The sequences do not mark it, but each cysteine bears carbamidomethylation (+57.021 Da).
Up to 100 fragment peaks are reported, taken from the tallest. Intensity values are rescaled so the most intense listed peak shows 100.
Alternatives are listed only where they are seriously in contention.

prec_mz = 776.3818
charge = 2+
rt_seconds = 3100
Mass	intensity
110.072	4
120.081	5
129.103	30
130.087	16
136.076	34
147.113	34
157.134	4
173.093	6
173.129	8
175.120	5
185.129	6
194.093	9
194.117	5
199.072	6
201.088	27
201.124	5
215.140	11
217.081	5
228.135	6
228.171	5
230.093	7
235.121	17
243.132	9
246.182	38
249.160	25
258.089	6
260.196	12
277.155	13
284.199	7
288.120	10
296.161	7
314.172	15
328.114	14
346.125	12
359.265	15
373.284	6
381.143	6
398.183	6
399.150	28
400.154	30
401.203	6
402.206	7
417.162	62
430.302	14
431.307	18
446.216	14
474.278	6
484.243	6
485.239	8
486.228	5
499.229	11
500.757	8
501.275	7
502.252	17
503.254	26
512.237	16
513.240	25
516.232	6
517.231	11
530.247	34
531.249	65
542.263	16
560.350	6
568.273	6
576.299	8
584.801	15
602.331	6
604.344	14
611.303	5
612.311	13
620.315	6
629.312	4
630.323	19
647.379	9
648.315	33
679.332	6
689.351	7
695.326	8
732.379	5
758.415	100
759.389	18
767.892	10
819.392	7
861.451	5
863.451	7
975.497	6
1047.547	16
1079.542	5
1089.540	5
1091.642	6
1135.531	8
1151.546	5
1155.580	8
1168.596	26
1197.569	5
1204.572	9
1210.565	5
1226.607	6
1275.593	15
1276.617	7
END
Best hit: LYADNNNCDVIIK
Confidence in the match: good, 90%
Mods: only the fixed ones | Formula: C66H106N18O23S | Precursor error: +5.9 ppm | Share of listed intensity explained: 16% | Bonds covered: 8 of 12 | Source protein: Uncharacterized protein (PBR_0183, D8DZX6) | Location: 517-529 | Observed mass: 1550.749 Da | Order not shown by the fragments: L1-Y2, N7-V10
Peak annotations:
129.103 → y1-H2O
130.087 → y1-NH3
136.076 → Y immonium
147.113 → y1
249.160 → a2
260.196 → y2
277.155 → b2
373.284 → y3
861.451 → y7
975.497 → y8
1089.540 → y9
1204.572 → y10
1275.593 → y11
Probably co-isolated: EALAPAHFNQPMVK, charge 2, m/z 776.90; its peaks: b2 201.088, y2 246.182, b3 314.172, y4 474.278, y5 602.331, y7 863.451, y10 1168.596

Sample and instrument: Species sampled: Segatella baroniae B14. Recorded for this sample: strain: B14; material: cells; medium: M2-B. Protease: trypsin. How were the spectra acquired? On Q Exactive HF, using HCD.